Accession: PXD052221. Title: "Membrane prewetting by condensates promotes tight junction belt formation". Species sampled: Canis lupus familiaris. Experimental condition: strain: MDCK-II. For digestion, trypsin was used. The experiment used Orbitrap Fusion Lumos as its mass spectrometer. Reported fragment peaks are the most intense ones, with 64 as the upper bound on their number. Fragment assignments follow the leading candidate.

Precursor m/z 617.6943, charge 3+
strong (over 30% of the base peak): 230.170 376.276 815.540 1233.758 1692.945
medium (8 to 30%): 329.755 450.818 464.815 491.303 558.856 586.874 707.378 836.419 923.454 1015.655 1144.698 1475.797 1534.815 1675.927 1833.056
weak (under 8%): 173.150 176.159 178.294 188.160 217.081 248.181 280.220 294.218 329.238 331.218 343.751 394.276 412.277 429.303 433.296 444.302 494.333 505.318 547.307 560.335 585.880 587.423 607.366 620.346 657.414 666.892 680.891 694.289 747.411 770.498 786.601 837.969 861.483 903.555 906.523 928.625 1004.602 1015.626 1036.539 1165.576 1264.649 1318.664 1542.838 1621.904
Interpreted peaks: 230.170 cleaved tag, 294.218 b1++, 343.751 b2++, 376.276 y1, 464.815 b4++, 491.303 y2, 587.423 b1, 607.366 b7-H2O++, 620.346 y3, 680.891 b8++, 707.378 y4, 815.540 b3, 836.419 y5, 923.454 y6, 928.625 b4, 1015.655 b5, 1036.539 y7, 1144.698 b6, 1165.576 y8, 1264.649 y9, 1475.797 b9
Ranking:
* (tmt)-K(tmt)VELSESEDK(tmt) (0.99)
Monoisotopic mass: 1850.0605 Da
Precursor mass error: +0.3 ppm
Explained intensity: 41%
Cleavages seen: 9 of 9
Protein's organism: Canis lupus
Measured neutral mass: 1850.061 Da